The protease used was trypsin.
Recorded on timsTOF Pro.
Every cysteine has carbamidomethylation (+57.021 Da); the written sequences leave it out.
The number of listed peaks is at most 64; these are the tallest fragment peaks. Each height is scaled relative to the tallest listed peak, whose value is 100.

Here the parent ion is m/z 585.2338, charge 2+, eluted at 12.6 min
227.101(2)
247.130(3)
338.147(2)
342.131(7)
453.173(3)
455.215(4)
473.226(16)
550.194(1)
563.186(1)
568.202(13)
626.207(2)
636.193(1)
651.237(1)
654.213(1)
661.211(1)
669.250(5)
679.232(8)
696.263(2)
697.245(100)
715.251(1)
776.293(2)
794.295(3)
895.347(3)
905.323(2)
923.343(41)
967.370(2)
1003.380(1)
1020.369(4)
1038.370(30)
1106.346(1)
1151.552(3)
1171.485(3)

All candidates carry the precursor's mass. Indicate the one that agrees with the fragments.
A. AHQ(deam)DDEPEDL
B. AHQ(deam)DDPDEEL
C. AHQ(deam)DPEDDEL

A, that is, AHQ(deam)DDEPEDL. Ion matches (b and y): 9 for A, 4 for B and 4 for C.

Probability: 95%
Peak identities: y2 (247.13), y4 (473.23), b3 (338.15), b4 (453.17), b5 (568.20), b6 (697.25), b7 (794.30), b8 (923.34), b9 (1038.37), y4-H2O (455.22), b5-H2O (550.19), b6-H2O (679.23), b7-H2O (776.29), b8-H2O (905.32), a6 (669.25), a8 (895.35), int(DEP) (342.13)